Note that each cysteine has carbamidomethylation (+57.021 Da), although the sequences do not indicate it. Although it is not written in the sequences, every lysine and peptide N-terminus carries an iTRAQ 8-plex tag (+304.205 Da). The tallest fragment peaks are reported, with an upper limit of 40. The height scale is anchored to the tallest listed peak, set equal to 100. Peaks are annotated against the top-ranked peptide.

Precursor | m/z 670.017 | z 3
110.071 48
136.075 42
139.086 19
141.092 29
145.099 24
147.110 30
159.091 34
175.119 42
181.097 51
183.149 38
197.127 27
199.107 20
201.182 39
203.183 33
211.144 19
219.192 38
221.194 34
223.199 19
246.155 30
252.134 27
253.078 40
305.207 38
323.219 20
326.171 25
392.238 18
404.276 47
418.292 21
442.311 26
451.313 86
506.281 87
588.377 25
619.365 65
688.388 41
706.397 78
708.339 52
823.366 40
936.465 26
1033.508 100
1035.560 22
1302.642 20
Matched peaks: 175.119 -> y1, 246.155 -> y2, 708.339 -> y5, 823.366 -> y6, 936.465 -> y7, 1033.508 -> y8, 1302.642 -> y11, 392.238 -> b1, 506.281 -> b2, 619.365 -> b3, 706.397 -> b4, 688.388 -> b4-18, 181.097 -> internal PT-18, 183.149 -> internal PL-28, 199.107 -> internal PT, 211.144 -> internal PL, 326.171 -> internal PLD, 159.091 -> imm W, 305.207 -> cleaved tag
Best hit: SNLSPTAPLDFWEAR (confidence 99%)
PTMs: only the fixed ones | Calculated monoisotopic mass: 2007.0368 Da | Cleavages seen: 10 of 14 | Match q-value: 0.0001 | Precursor neutral mass: 2007.029 Da | Termini: one end was not made by the enzyme | Order not shown by the fragments: P5-A7, F11-E13

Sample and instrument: Species: Penaeus vannamei. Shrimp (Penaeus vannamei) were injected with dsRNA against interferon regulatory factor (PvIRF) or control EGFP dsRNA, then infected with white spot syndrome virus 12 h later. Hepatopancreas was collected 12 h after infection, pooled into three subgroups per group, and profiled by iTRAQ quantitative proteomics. The proteins had been digested by trypsin. Instrument for these spectra: Q Exactive HF.